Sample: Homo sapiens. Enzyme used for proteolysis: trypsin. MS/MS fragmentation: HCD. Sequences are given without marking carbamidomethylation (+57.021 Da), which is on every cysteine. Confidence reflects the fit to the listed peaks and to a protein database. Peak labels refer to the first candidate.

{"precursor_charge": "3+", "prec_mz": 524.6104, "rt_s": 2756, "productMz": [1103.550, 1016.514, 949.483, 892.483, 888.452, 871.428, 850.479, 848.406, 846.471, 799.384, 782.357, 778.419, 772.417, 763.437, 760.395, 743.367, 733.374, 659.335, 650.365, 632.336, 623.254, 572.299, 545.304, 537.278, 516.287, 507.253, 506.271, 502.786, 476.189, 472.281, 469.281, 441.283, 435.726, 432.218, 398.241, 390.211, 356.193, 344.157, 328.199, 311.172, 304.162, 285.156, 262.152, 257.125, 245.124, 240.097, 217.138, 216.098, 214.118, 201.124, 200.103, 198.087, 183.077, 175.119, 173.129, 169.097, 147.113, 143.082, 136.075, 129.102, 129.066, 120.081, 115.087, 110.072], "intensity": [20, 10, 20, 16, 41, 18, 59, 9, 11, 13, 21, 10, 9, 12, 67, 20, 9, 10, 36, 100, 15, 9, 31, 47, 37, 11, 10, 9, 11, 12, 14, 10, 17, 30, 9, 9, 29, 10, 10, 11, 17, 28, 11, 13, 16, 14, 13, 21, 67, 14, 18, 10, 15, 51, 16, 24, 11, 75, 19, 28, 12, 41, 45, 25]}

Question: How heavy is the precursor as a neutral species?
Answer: 1570.809 Da, which is the difference m/z − 1.00728 multiplied by 3.

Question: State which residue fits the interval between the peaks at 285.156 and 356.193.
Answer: The match is alanine (A): gap 71.037, residue mass 71.037.

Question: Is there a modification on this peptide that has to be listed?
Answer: No modification to report.

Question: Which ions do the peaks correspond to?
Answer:
mz,ion
632.34,y5
143.08,b2
214.12,b3
760.40,y6
175.12,y1
115.09,a2
888.45,y7
545.30,y4
432.22,y3
356.19,b5
285.16,b4
216.10,int SQ
1103.55,y9
743.37,y6-NH3
871.43,y7-NH3
304.16,y2
435.73,y7-H2O²⁺
173.13,int LS-CO
469.28,b6
201.12,int LS
257.13,int QQ
344.16,int SQQ
441.28,a6
198.09,int SQ-H2O
1016.51,y8
328.20,a5

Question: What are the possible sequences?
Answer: AAAAALSQQQSLQER
Est. probability: 0.99